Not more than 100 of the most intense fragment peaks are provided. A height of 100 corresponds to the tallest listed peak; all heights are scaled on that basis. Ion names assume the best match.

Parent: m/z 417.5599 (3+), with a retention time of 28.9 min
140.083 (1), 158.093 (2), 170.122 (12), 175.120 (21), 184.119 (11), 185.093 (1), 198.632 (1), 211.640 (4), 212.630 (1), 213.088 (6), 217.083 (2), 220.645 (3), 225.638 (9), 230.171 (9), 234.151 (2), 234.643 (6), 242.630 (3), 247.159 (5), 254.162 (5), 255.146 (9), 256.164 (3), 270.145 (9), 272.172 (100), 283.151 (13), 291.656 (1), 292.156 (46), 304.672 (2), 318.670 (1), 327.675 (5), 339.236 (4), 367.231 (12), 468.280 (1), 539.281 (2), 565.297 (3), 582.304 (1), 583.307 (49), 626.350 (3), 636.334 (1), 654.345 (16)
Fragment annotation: y1 +R = 175.120 | y2 +P = 272.172 | y4^2 +PD = 242.630 | b1 +(tmt)-H = 367.231 | b1^2 = 184.119 | b2 +T = 468.280 | b2^2 = 234.643 | b3 +D = 583.307 | b3^2 = 292.156 | b4 +A = 654.345 | b4^2 = 327.675 | y1-NH3 = 158.093 | y2-H2O = 254.162 | y2-NH3 = 255.146 | b2-H2O^2 = 225.638 | b3-H2O = 565.297 | b3-H2O^2 = 283.151 | b4-H2O = 636.334 | b4-H2O^2 = 318.670 | a1 = 339.236 | a4 = 626.350 | int(PD-CO) = 185.093 | int(PD) = 213.088 | int(TD) = 217.083 | tag ion = 230.171
Plausible peptides: {"(tmt)-HTDAIPDPR": 0.99}
Molecular formula: C51[13C]4H88N15[15N]O17
Theoretical neutral mass: 1249.6618 Da
Precursor error: -3.1 ppm
Share of listed intensity explained: 88%
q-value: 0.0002
Protein: Calcium-transporting ATPase sarcoplasmic/endoplasmic reticulum type (SERCA, P22700)
Location: 190-198
Species: Drosophila melanogaster
Measured neutral mass: 1249.658 Da
Order not shown by the fragments: P6-D7

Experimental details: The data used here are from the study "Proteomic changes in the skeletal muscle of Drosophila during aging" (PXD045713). organism=Drosophila melanogaster. Sample conditions: run type: fraction series; strain: w1118; material: thorax (skeletal muscle), male; mixed conditions: age 1 week and 8 weeks; fraction: 1. Peptides were generated by digestion with trypsin. Spectra from Orbitrap Fusion, fragmentation method HCD.